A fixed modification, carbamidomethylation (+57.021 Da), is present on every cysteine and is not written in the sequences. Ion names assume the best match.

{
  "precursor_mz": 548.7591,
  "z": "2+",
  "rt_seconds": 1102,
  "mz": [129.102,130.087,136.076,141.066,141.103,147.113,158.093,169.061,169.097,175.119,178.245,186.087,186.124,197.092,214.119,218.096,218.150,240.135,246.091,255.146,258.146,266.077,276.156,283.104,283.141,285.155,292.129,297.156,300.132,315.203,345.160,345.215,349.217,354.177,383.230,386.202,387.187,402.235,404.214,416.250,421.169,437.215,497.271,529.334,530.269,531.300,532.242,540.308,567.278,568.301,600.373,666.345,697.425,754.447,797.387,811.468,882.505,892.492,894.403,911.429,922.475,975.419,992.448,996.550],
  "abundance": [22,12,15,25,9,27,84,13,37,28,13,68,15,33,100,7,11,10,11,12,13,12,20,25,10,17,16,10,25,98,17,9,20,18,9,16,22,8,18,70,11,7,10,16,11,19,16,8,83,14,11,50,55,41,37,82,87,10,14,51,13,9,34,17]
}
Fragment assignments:
- 129.102: y1-H2O
- 130.087: y1-NH3
- 136.076: immonium Y
- 147.113: y1
- 158.093: a2
- 169.061: b2-NH3
- 186.087: b2
- 258.146: y2-H2O
- 276.156: y2
- 283.104: b3-NH3
- 300.132: b3
- 345.160: int. NMV
- 386.202: y3-H2O
- 387.187: y3-NH3
- 404.214: y3
- 567.278: y4
- 666.345: y5
- 797.387: y6
- 894.403: y7-NH3
- 911.429: y7
Leading candidate: NANMVYQEK
Probability: 99%
PTMs: none | Matched intensity: 37% | Bond coverage: 7 of 8 | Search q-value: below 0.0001 | Order not shown by the fragments: N1-A2
Further peaks fit a co-eluting peptide: VNAGGPAITPAK, charge 2, m/z 548.31; its peaks: b2 214.119, y2 218.150, b3 285.155, y3 315.203, y4 416.250, y5 529.334, y6 600.373, y7 697.425, y8 754.447, y9 811.468, y10 882.505, y11 996.550

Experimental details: organism=Moorella thermoacetica ATCC 39073. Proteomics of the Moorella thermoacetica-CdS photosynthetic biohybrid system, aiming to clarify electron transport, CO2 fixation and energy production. Sample details: strain: ATCC 39073. Protease used: trypsin. These are HCD spectra acquired on Orbitrap Fusion Lumos.